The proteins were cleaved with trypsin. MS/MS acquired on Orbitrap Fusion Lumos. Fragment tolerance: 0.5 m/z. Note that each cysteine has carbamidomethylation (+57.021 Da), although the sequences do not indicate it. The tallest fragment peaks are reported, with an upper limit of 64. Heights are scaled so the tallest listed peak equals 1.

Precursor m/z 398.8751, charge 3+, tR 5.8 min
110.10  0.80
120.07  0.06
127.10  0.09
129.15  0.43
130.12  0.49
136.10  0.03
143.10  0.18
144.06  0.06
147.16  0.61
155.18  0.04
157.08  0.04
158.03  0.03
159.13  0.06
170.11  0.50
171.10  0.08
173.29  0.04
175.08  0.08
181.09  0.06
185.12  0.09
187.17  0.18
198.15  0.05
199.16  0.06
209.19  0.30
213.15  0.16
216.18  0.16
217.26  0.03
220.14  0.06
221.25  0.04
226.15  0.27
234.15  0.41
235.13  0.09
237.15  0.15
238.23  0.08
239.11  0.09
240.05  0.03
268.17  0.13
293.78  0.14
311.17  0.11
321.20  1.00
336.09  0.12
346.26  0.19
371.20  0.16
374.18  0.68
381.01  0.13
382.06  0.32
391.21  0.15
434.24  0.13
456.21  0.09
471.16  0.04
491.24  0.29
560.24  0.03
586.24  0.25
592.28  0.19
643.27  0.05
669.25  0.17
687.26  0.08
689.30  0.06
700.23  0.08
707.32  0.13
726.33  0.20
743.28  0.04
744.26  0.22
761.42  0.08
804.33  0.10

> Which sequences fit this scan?
EGGFIVRDSSK
Chance of being right: 0.98

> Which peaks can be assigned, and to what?
120.07 -> immonium F | 129.15 -> y1-H2O | 130.12 -> y1-NH3 | 147.16 -> y1 | 159.13 -> a2 | 187.17 -> b2 | 216.18 -> y2-H2O or a3 | 226.15 -> b3-H2O | 234.15 -> y2 | 321.20 -> y3 | 346.26 -> y6(2+) | 371.20 -> b7-H2O(2+) | 391.21 -> b4 | 592.28 -> y5

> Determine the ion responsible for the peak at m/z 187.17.
The signal at m/z 187.17 corresponds to b2, namely the first 2 residues (EG), charge 1+.

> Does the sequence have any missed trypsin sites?
1; cleavage was missed after R7.

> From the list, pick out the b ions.
b2 and b4.